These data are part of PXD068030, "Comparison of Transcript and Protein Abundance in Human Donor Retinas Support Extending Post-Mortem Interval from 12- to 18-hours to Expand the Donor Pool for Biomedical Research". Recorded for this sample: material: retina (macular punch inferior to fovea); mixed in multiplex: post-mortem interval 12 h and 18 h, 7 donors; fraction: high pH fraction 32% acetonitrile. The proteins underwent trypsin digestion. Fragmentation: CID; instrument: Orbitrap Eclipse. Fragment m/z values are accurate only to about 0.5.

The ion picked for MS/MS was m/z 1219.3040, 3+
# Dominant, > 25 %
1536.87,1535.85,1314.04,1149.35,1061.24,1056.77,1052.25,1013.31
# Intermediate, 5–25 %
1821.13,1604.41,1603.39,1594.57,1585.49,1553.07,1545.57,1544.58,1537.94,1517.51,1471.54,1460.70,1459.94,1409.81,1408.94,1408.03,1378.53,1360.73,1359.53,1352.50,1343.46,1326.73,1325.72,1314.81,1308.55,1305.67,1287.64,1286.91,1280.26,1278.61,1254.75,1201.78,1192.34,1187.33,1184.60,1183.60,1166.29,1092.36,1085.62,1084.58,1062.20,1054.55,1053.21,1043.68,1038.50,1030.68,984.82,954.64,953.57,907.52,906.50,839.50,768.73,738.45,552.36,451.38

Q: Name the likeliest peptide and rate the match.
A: {"NAATEDLWESLENASGK[TMTpro]PIAAVMNTWTK[TMTpro]": 0.99}

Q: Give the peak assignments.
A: 1061.24: b17++, 1535.85: y11, 1536.87: y11 13C, 1052.25: b17-H2O++, 1149.35: y16++, 1314.04: y19++, 1056.77: y14++, 1544.58: b14 or b26-NH3++, 1084.58: y6, 1325.72: y9, 1378.53: y20++, 1183.60: y7, 1166.29: b19++, 1603.39: b27++, 1459.94: b25++, 1286.91: b22++, 1471.54: y21++, 1254.75: y8, 953.57: y5, 738.45: y3, 984.82: y12++, 552.36: y2, 1092.36: y15++, 1553.07: b26++, 768.73: y11++, 1085.62: y6 13C, 1352.50: b23++, 839.50: y4, 1326.73: y9 13C, 1359.53: b12, 1585.49: y23++, 1184.60: y7 13C, 1201.78: b20++, 451.38: y1, 1278.61: b22-NH3++, 954.64: y5 13C, 1343.46: b23-H2O++